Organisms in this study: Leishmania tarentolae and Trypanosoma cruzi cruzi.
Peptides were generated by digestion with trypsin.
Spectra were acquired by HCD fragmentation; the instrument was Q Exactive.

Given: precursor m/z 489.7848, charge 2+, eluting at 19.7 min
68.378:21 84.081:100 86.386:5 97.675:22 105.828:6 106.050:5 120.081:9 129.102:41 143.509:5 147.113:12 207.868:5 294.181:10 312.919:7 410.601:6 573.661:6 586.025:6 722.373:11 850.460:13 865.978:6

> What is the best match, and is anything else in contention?
* KKAEEVFK: 99%

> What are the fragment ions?
  84.081 immonium K-NH3
  120.081 immonium F
  129.102 y1-H2O
  147.113 y1
  294.181 y2
  722.373 y6
  850.460 y7

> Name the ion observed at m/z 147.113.
You are looking at y1 at m/z 147.113, which corresponds to the last residue (K), charge 1+.